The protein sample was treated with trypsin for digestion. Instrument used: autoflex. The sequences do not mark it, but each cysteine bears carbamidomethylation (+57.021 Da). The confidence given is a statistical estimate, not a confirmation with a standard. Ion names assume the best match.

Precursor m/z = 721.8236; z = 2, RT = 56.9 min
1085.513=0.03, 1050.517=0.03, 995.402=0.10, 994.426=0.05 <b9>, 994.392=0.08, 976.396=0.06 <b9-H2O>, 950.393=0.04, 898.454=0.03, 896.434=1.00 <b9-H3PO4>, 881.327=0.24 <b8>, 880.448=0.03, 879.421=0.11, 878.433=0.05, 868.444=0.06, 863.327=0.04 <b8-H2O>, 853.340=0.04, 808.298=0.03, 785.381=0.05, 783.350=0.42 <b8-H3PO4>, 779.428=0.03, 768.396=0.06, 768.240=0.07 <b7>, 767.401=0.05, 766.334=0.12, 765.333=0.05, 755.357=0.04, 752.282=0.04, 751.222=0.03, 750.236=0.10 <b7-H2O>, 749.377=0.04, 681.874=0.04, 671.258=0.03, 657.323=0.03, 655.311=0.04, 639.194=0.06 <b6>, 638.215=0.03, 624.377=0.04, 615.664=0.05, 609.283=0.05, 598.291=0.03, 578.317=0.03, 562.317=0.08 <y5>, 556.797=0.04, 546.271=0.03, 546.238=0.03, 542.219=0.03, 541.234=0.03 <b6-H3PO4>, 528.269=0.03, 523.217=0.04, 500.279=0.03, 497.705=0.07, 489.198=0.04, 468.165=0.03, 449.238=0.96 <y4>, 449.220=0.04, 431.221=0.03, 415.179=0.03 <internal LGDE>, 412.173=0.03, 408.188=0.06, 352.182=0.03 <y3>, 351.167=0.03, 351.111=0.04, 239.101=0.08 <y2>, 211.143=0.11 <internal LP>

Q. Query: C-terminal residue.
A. Tyrosine (Y)

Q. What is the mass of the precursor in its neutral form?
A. (m/z − 1.00728) × 2 = 1441.633 Da.

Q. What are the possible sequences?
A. EGS(+79.97)LGDELLPLGY
Certainty: 0.99